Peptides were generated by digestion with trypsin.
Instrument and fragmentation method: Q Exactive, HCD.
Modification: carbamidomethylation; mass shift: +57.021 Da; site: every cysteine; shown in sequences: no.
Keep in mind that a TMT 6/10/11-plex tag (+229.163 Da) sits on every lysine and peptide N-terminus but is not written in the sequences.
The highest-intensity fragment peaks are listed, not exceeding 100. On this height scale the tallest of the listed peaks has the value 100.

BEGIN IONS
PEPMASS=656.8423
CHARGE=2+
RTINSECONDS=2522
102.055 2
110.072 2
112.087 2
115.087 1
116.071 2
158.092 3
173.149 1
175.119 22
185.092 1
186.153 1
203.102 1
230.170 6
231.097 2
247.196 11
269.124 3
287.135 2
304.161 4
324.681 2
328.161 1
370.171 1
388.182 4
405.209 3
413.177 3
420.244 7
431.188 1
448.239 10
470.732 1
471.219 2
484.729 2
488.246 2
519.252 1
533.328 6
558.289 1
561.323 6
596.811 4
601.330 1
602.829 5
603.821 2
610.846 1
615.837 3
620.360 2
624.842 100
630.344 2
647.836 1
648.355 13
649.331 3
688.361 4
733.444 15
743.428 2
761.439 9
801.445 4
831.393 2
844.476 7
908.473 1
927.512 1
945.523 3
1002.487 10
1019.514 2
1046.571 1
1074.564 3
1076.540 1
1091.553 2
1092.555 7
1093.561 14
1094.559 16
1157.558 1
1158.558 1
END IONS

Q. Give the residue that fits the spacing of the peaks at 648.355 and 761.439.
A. The distance between the peaks is 113.084, which fits the residue mass of leucine or isoleucine (L/I), 113.084.

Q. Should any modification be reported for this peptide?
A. Yes, the peptide bears dioxidation on W1 and oxidation on M5.

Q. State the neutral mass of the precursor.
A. The calculation (m/z − 1.00728) × 2 returns 1311.670 Da.

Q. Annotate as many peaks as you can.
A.
  175.119 y1
  304.161 y2
  405.209 y3
  448.239 b1
  561.323 b2
  648.355 b3
  761.439 b4
  908.473 b5
  158.092 y1-NH3
  287.135 y2-NH3
  388.182 y3-NH3
  488.246 y4-CH4SO
  601.330 y5-CH4SO
  688.361 y6-CH4SO
  801.445 y7-CH4SO
  630.344 b3-H2O
  743.428 b4-H2O
  844.476 b5-CH4SO
  945.523 b6-CH4SO
  1074.564 b7-CH4SO
  420.244 a1
  533.328 a2
  620.360 a3
  733.444 a4
  624.842 precursor-CH4SO 2+
  647.836 precursor-H2O 2+
  102.055 imm(E)
  112.087 imm(R-NH3)
  230.170 cleaved tag

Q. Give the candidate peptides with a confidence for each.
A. W[+31.9898]ISIM[+15.9949]TER
Confidence: good
Other candidates: none